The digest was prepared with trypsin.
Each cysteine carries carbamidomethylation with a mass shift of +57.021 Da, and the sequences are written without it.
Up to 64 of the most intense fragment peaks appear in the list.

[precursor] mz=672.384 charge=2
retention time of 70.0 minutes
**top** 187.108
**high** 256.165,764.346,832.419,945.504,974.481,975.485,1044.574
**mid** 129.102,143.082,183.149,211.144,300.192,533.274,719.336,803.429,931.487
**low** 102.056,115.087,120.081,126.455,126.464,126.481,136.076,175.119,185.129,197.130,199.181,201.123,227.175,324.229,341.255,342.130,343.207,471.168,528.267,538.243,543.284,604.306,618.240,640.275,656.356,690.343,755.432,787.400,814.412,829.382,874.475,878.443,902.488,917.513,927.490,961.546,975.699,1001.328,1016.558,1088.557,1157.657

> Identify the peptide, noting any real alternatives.
AAFKDADIIVIPA
Certainty: very high

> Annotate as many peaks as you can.
115.087 [a2+], 120.081 [imm(F)], 143.082 [b2+], 183.149 [int(IP-CO)], 187.108 [y2+], 199.181 [int(II-CO)], 211.144 [int(IP)], 227.175 [int(II)], 300.192 [y3+], 533.274 [b5+], 604.306 [b6+], 719.336 [b7+], 814.412 [b8-H2O+], 832.419 [b8+], 917.513 [a9+], 927.490 [b9-H2O+], 945.504 [b9+], 1044.574 [b10+], 1157.657 [b11+]

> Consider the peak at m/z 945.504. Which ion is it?
The ion at m/z 945.504 is b9+, corresponding to the first 9 residues (AAFKDADII), charge 1+.

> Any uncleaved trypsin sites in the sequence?
1 altogether: after K4.

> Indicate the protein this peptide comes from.
Malate dehydrogenase (SMACR_07106, A0A8S8ZPP0), residues 66 to 78.

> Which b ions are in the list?
b2, b5, b6, b7, b8, b9, b10 and b11.